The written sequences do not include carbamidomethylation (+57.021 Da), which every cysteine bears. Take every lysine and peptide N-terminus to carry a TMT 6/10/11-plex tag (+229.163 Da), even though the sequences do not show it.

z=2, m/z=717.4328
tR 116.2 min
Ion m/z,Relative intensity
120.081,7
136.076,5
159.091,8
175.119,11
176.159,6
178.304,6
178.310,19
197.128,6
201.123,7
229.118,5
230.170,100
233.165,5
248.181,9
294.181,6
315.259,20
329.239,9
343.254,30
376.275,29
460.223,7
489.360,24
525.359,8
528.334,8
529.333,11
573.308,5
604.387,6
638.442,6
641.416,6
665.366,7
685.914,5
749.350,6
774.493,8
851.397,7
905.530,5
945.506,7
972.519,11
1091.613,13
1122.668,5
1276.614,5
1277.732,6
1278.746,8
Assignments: y1 (376.275), y2 (489.360), y3 (604.387), y5 (774.493), y6 (905.530), y7 (1091.613), b1 (343.254), b2 (529.333), b6 (945.506), a1 (315.259), imm W (159.091), cleaved tag (230.170)
Likeliest peptide: IWMGIDLK (99%)
PTMs: only the fixed ones | Mass error: -0.5 ppm | Backbone bonds with an ion: 6 of 7 | From protein: Kunitz-type protease inhibitor 1 (Spint1, Q9R097) | Position in protein: 159-166 | Taxon: Mus musculus | Precursor neutral mass: 1432.851 Da

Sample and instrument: The sample was taken from Mus musculus. The sample: material: jejunal tissue. The proteins had been digested by trypsin. Precursors were fragmented using HCD; instrument: Orbitrap Fusion Lumos.